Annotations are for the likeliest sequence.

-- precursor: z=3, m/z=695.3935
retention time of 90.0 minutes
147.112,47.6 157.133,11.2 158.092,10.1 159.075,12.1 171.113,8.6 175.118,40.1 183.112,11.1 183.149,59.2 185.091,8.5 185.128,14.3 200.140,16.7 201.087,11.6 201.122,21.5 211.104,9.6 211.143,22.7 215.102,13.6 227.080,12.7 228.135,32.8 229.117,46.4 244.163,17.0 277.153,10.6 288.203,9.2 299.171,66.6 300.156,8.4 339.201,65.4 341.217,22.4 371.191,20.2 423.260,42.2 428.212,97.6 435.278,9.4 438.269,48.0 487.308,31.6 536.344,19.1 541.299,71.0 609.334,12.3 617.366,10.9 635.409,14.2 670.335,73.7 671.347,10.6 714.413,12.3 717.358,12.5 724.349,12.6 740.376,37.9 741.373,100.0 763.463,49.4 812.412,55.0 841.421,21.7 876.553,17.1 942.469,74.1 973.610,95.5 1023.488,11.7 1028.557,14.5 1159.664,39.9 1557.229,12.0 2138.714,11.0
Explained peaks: y_1 147.11 | internal AL-CO 157.13 | b_1 171.11 | internal PL-CO 183.15 | internal AL 185.13 | internal QV-CO 200.14 | internal EA 201.09 | internal LD-CO 201.12 | internal PL 211.14 | internal QV 228.14 | internal LD 229.12 | internal LY 277.15 | b_2 299.17 | internal ALD 300.16 | internal PLQ 339.20 | internal LQV 341.22 | internal QEL 371.19 | y_3 423.26 | b_3 428.21 | internal PLQV 438.27 | y_8++ 487.31 | y_4 536.34 | b_4 541.30 | y_5 635.41 | b_5 670.34 | internal PLQVLY 714.41 | b_6-NH3 724.35 | b_6 741.37 | y_6 763.46 | b_7 812.41 | y_7 876.55 | y_8 973.61 | b_9-NH3 1023.49 | y_10 1159.66
Putative IDs:
* (+57.02)-LQELEAALDAPLQVLYLK: 0.90
Modifications: carbamidomethylation on the N-terminus
Formula: C96H158N22O29
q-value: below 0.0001
Taxon: Phaeodactylum tricornutum
Observed mass: 2083.159 Da

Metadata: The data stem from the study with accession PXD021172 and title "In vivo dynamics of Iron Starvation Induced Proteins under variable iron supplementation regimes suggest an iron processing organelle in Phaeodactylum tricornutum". Sample species: Phaeodactylum tricornutum. Conditions of this sample: material: cells. Enzyme used for proteolysis: trypsin. Tandem mass spectra were obtained on Q Exactive Plus.